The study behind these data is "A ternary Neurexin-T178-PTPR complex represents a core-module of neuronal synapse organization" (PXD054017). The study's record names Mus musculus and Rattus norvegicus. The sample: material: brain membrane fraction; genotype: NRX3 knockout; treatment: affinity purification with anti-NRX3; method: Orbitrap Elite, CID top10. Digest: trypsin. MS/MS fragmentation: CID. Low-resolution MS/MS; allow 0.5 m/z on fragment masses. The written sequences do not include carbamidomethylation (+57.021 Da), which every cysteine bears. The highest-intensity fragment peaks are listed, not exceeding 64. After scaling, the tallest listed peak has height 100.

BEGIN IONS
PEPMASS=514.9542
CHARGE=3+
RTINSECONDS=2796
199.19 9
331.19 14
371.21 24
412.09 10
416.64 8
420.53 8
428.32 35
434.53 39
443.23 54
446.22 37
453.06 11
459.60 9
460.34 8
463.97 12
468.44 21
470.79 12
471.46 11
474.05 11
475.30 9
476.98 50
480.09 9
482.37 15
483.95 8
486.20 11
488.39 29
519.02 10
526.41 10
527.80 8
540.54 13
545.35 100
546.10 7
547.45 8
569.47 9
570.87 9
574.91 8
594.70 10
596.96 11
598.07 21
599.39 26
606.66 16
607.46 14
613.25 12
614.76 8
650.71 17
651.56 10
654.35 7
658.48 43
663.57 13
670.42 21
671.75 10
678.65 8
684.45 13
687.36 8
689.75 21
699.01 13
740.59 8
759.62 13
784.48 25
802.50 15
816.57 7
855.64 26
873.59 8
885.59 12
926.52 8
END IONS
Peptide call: KLNDQANTLVDLAK
Reliability: 99%
Other candidates: n/a
Modifications: none | Molecular formula: C66H115N19O23 | Precursor error: -0.4 ppm | Share of listed intensity explained: 46% | Backbone bonds with an ion: 10 of 13 | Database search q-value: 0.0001 | Measured neutral mass: 1541.841 Da | Order taken from the database: K1-N3, A13-K14
Peak assignments: 331.19 [y3]; 446.22 [y4]; 545.35 [y5]; 658.48 [y6]; 759.62 [y7]; 873.59 [y8]; 594.70 [y11 2+]; 471.46 [b4]; 599.39 [b5]; 670.42 [b6]; 784.48 [b7]; 885.59 [b8]; 443.23 [b8 2+]; 663.57 [b12 2+]; 434.53 [b8-H2O 2+]; 540.54 [b10-H2O 2+]; 654.35 [b12-H2O 2+]; 428.32 [y4-H2O or y8-H2O 2+]; 699.01 [b13 2+ or y13-H2O 2+]